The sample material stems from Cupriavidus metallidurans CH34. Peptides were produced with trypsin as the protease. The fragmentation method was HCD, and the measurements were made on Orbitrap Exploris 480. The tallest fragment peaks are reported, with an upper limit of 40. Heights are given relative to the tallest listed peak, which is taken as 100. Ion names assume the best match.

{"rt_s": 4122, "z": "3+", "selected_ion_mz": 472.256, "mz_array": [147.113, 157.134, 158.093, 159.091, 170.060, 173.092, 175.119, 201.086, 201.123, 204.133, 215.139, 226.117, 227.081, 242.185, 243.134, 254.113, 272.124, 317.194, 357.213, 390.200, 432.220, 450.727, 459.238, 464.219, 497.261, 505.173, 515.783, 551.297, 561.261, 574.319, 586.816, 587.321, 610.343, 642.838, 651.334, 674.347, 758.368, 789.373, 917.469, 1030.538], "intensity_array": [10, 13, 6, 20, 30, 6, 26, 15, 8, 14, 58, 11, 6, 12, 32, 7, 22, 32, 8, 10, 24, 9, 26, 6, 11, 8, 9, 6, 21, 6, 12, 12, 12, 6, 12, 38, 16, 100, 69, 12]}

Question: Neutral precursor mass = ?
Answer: It comes to 1413.746 Da, via (m/z − 1.00728) × 3.

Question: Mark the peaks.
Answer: 789.373 is y7 | 917.469 is y8 | 215.139 is a2 | 674.347 is y6 | 243.134 is b2 | 317.194 is y3 | 459.238 is y8^2 | 175.119 is y1 | 432.220 is y4 | 272.124 is EAA internal | 561.261 is y5 | 201.086 is EA internal | 651.334 is y12^2 | 587.321 is y11^2 13C | 586.816 is y11^2 | 242.185 is IK internal | 450.727 is y8-17^2 | 515.783 is y9^2 | 357.213 is IKD internal | 254.113 is EAA-18 internal | 173.092 is EA-28 internal | 158.093 is y1-17 | 551.297 is y10^2

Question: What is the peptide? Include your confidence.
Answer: IEAAIKDLEDAAR
Confidence: 99%